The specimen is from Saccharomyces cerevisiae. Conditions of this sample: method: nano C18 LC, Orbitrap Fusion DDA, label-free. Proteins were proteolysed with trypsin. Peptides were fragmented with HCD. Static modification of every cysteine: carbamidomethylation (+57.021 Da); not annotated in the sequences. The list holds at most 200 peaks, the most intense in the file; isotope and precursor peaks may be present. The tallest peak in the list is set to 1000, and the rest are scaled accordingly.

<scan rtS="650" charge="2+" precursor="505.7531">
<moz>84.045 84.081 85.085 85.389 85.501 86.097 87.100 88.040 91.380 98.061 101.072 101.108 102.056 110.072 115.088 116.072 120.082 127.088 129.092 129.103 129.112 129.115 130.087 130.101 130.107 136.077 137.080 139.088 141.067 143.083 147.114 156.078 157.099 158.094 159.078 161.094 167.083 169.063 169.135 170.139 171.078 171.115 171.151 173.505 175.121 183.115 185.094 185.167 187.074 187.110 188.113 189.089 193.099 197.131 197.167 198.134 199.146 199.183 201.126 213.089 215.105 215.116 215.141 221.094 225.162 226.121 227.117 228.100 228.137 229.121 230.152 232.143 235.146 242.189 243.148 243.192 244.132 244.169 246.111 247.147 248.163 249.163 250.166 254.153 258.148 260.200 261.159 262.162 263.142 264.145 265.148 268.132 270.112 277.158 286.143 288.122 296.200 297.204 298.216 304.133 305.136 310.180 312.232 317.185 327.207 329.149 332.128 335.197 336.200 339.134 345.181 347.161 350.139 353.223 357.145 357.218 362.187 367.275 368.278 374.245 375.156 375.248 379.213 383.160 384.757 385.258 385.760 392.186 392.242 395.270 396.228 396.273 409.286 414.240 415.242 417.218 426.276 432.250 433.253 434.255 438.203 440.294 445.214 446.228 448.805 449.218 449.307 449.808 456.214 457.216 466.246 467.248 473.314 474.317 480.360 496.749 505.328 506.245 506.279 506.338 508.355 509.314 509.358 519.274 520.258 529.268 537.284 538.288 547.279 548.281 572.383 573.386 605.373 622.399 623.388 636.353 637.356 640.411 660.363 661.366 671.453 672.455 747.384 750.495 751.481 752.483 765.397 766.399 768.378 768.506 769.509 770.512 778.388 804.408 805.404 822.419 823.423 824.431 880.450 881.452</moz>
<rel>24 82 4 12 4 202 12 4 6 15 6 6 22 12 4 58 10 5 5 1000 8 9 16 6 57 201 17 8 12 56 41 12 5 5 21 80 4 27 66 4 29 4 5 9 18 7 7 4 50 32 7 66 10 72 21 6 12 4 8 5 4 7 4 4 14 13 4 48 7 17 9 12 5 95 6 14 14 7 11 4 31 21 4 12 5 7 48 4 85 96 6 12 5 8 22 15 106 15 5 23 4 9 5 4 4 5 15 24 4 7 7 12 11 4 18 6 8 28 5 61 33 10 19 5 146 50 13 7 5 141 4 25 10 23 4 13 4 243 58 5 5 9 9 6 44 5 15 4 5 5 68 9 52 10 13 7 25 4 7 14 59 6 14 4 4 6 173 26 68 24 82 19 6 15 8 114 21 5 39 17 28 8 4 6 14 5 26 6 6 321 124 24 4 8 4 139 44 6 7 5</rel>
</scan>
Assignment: STGEVASFGR
Probability correct: 0.99
Other candidates: none close
Molecular formula: C42H67N13O16 | Calculated mass: 1009.4829 Da | Precursor mass error: +8.7 ppm | Share of listed intensity explained: 18% | Bond coverage: 8 of 9 | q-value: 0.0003 | From protein: Carbamoyl phosphate synthase arginine-specific large chain (CPA2, P03965) | Protein's organism: Saccharomyces cerevisiae | Precursor neutral mass: 1009.492 Da | Residues the ladder does not order: S1-T2
Peak assignments:
- y5, 537.284
- y8, 822.419
- y6, 636.353
- a2, 161.094
- y4, 466.246
- b2, 189.089
- b3-H2O, 228.100
- y8+i, 823.423
- b4, 375.156
- b2-H2O, 171.078
- y5+i, 538.288
- y7, 765.397
- Imm-E-H2O, 84.045
- Imm-E, 102.056
- y6+i, 637.356
- y3, 379.213
- y1, 175.121
- b4-H2O, 357.145
- y2, 232.143
- a4, 347.161
- b3, 246.111
- Imm-F, 120.082
- y4+i, 467.248
- Imm-R, 129.115
- y3-NH3, 362.187
- y8-H2O, 804.408
- y2-NH3, 215.116
- precursor-H2O²⁺, 496.749
- y7+i, 766.399
- y8+2i, 824.431
- y1-NH3, 158.094
- b5-H2O, 456.214
- y4-NH3, 449.218
- y5-H2O, 519.274
- y7-H2O, 747.384
- y5-NH3, 520.258